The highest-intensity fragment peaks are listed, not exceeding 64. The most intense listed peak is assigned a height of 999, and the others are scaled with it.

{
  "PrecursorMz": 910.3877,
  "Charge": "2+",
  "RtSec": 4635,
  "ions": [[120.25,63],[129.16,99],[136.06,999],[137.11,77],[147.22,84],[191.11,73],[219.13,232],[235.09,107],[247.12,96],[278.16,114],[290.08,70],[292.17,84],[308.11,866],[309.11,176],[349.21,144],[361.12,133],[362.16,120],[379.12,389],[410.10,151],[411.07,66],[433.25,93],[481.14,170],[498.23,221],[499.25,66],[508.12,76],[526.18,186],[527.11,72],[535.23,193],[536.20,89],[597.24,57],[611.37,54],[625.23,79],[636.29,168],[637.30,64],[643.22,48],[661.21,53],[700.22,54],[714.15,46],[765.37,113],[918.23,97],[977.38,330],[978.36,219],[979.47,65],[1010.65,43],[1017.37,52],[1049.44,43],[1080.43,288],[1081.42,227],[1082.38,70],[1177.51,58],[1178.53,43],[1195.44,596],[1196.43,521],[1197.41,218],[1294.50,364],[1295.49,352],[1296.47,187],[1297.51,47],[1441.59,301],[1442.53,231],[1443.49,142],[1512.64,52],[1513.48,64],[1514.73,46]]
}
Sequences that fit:
1. SGYAFVDCPDETWAMK, probability 99%
Modified residues: none; Chemical formula: C81H114N18O26S2; Precursor error: +0.8 ppm; Neutral mass: 1818.761 Da
Peak annotations:
mz,ion
147.22,y1
278.16,y2
349.21,y3
535.23,y4
636.29,y5
765.37,y6
977.38,y8
1080.43,y9
1195.44,y10
1294.50,y11
1441.59,y12
1512.64,y13
308.11,b3
379.12,b4
526.18,b5
625.23,b6
129.16,y1-H2O
1177.51,y10-H2O
290.08,b3-H2O
361.12,b4-H2O
508.12,b5-H2O
498.23,a5
597.24,a6
136.06,imm(Y)
527.11,b5 iso1
536.20,y4 iso1
637.30,y5 iso1
978.36,y8 iso1
1081.42,y9 iso1
1178.53,y10-H2O iso1
1196.43,y10 iso1
1295.49,y11 iso1
1442.53,y12 iso1

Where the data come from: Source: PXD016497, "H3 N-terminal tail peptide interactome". Biological source: Xenopus laevis. The sample: material: egg extract; extract: biotinylated H3.3 N-terminal tail peptide pull-down, streptavidin beads. The proteins were cleaved with trypsin. Measured on Orbitrap Fusion (HCD). Fragments were measured at unit resolution, so match them within 0.5 m/z.